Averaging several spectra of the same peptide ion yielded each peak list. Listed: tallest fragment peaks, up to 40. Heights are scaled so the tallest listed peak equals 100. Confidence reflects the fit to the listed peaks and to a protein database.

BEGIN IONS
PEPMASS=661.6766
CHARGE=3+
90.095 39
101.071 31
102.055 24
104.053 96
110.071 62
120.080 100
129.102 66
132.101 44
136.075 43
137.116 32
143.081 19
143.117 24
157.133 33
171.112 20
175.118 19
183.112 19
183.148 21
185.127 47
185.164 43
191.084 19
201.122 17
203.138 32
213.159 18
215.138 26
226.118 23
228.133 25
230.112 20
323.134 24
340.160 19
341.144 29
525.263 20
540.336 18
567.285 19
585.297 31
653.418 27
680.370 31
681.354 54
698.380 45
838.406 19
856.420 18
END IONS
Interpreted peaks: y1 (185.127) | y4 (540.336) | y5 (653.418) | b5 (525.263) | b8 (856.420) | b8-H2O (838.406) | immonium E (102.055) | immonium M (104.053)
Best candidate: VSR[Label:13C(6)15N(4)]GDMLSMEDVLEILR[Label:13C(6)15N(4)]
Posterior probability: 0.90
Not ruled out: none
PTMs: a heavy SILAC label on R3 and a heavy SILAC label on R17
Intensity explained: 20%
Bonds covered: 5 of 16
Protein match: Septum site-determining protein MinD (minD, P0AEZ3)
Organism: Escherichia coli
Residues whose order the peaks leave open: V1-D5, M6-S8, M9-V12, E14-L16

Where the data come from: The biological source of the sample is Escherichia coli. Note that fragmentation was by HCD.